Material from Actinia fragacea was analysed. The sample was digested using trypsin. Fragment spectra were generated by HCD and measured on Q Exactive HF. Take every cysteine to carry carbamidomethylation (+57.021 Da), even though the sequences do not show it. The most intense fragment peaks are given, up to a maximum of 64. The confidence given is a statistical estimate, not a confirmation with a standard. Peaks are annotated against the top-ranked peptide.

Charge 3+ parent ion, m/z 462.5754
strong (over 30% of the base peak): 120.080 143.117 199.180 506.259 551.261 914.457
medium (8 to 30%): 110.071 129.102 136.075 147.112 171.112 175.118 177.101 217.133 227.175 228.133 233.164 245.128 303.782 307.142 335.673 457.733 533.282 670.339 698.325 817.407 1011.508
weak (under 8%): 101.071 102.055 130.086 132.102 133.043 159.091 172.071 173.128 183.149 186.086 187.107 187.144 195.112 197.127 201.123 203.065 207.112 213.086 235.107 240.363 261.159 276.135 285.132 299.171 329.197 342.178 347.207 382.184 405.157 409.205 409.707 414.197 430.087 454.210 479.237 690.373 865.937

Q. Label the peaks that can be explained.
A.
* 175.118 = y1 +R
* 533.282 = y5
* 670.339 = y6 +H
* 335.673 = y6++
* 817.407 = y7 +F
* 409.205 = y7++
* 914.457 = y8 +P
* 457.733 = y8++
* 1011.508 = y9 +P
* 506.259 = y9++
* 171.112 = b2 +GL
* 228.133 = b3 +G
* 143.117 = a2
* 195.112 = int PP
* 217.133 = int FP-CO
* 245.128 = int FP
* 285.132 = int FH
* 342.178 = int FPP
* 382.184 = int PFH
* 479.237 = int PPFH
* 110.071 = imm. H
* 120.080 = imm. F
* 409.707 = y7++ M+1

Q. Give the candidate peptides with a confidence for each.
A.
- GLGFPPFHGGPFR: very high, 99%

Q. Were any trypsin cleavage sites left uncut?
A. None were missed.

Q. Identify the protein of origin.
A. Trifunctional enzyme subunit alpha, mitochondrial (LOC116304116, A0A6P8ITU5, Actinia tenebrosa), residues 714 to 726.

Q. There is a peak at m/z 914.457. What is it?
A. Assignment for m/z 914.457: y8, i.e. the last 8 residues (PFHGGPFR), charge 1+.